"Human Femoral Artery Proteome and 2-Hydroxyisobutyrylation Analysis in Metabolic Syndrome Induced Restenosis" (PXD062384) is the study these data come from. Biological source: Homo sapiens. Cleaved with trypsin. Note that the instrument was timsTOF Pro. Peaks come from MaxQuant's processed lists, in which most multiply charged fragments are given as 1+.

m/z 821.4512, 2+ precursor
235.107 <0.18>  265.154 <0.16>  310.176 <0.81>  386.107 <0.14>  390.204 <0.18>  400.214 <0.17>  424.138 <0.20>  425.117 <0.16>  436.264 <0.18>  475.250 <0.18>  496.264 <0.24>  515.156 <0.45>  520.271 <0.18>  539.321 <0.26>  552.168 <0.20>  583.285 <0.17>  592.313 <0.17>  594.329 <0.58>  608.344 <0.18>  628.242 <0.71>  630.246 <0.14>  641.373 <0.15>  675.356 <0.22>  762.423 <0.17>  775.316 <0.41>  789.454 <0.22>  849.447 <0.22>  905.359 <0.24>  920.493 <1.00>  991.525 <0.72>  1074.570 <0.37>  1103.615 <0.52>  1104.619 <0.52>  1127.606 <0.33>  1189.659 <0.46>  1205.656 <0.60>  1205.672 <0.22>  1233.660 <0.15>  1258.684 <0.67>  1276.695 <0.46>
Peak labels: AY internal = 235.107; b5 = 400.214; b12++ = 496.264; y5-H2O = 520.271; b14-H2O++ = 594.329; b8 = 641.373; b10 = 849.447; b11 = 920.493; b12 = 991.525; b13 = 1104.619; b14 = 1205.656; b15-H2O = 1258.684; b15 = 1276.695
Possible sequences: {"ASAGLLGAHAAAITAYAL": "good"}
Mods: none
Molecular formula: C74H120N20O22
Theoretical neutral mass: 1640.8886 Da
Precursor mass error: -0.5 ppm
Share of listed intensity explained: 43%
Bonds covered: 8 of 17
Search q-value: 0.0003
Measured neutral mass: 1640.888 Da
Residues the ladder does not order: A1-L5, L6-A8, H9-A10, Y16-L18